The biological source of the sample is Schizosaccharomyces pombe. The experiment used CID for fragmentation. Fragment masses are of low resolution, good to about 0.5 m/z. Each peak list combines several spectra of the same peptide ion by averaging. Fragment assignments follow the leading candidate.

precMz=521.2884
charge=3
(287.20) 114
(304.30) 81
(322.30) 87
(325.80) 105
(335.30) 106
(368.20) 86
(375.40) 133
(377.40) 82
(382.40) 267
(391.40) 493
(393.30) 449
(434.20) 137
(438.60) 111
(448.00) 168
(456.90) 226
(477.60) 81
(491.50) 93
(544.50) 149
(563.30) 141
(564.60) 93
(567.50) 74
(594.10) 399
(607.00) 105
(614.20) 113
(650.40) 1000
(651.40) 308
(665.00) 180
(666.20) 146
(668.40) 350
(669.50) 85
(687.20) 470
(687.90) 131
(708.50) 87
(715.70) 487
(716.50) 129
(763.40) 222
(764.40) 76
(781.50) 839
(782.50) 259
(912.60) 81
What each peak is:
325.80 → y6++ or b6-H2O++
335.30 → y3+
382.40 → b7-H2O++ or y7-H2O++
391.40 → y7++ or b7++
434.20 → y4+
448.00 → y8++ or b8-H2O++
456.90 → b8++
491.50 → b9-H2O++
563.30 → y5+
567.50 → b5+
650.40 → y6+
651.40 → y6+ isotope
665.00 → b12++
668.40 → b6+
669.50 → b6+ isotope
708.50 → b13++ or y13-H2O++
763.40 → y7-H2O+ or b7-H2O+
781.50 → b7+
782.50 → b7+ isotope
912.60 → b8+
Potential peptides:
1. KPVLETLMSEVTSK (prob. 99%)
Mods: none | Formula: C68H120N16O23S | Monoisotopic mass: 1560.8433 Da | Protein match: Dolichol-phosphate mannosyltransferase (dpm1, O14466) | Protein positions: 169-182 | Taxon: Schizosaccharomyces pombe